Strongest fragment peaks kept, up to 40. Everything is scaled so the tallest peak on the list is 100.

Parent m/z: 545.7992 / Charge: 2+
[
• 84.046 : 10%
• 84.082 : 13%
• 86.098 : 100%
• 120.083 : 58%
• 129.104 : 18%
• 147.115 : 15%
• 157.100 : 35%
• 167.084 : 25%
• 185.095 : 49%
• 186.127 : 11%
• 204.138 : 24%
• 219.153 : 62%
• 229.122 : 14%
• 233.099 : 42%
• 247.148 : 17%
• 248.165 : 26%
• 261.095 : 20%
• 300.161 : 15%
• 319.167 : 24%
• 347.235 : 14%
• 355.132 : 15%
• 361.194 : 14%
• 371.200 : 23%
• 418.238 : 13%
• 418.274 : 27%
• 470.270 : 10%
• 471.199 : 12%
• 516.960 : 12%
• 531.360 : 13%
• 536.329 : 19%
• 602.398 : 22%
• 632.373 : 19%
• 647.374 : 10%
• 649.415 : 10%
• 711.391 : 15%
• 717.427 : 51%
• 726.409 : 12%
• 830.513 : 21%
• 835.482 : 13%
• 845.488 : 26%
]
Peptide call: EMIDAIAVTK - confident, 99%
Precursor mass error: +9.0 ppm
Backbone bonds with an ion: 8 of 9
From protein: Large ribosomal subunit protein uL3 (RPL3, P14126)
Protein's organism: Saccharomyces cerevisiae
Measured neutral mass: 1089.584 Da
Peptide ends: one end was not made by the enzyme
Order not fixed by the main ion series: E1-M2
Interpreted peaks: y1 (147.115), y2 (248.165), y3 (347.235), y4 (418.274), y5 (531.360), y6 (602.398), y7 (717.427), y8 (830.513), b2 (261.095), y1-H2O (129.104), b4-H2O (471.199), a2 (233.099), internal-IDA (300.161), internal-DAIA (371.200), imm(E-H2O) (84.046), imm(K-NH3) (84.082), imm(L/I) (86.098)

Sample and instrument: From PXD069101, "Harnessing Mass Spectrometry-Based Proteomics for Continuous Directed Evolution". Biological source: Saccharomyces cerevisiae. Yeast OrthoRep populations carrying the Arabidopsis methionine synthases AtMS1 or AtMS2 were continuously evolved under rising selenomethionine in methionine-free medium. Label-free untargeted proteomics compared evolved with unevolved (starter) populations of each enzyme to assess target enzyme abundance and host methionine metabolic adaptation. The sample: method: nano C18 LC, Orbitrap Fusion DDA, label-free. Protein cleavage by trypsin. The fragmentation method was HCD.